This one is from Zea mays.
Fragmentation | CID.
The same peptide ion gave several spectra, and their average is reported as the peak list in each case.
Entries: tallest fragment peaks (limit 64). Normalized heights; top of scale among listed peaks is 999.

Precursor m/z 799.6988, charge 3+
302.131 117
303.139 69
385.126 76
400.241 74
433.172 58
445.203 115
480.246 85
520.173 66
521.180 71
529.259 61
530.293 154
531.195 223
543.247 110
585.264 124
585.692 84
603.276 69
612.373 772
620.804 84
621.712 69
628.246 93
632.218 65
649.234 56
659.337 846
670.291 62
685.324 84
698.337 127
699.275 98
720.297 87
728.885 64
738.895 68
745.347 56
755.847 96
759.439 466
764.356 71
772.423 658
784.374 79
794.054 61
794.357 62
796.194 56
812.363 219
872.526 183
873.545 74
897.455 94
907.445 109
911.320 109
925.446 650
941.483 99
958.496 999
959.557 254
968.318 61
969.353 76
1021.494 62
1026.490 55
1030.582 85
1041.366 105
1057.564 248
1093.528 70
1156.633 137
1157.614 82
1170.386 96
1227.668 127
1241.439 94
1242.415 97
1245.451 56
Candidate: SDVMC[Carbamidomethyl]SAC[Carbamidomethyl]QMAVVWIENQLR
Certainty: 99%
PTMs: carbamidomethylation on C5 and carbamidomethylation on C8; Calculated monoisotopic mass: 2396.0745 Da; Share of listed intensity explained: 38%; Cleavages seen: 9 of 19
Fragment ions: 530.293 y4 | 659.337 y5 | 772.423 y6 | 958.496 y7 | 1057.564 y8 | 1156.633 y9 | 1227.668 y10 | 302.131 b3 | 433.172 b4 | 1170.386 b10 | 1241.439 b11 | 941.483 y7-NH3 | 543.247 int WIEN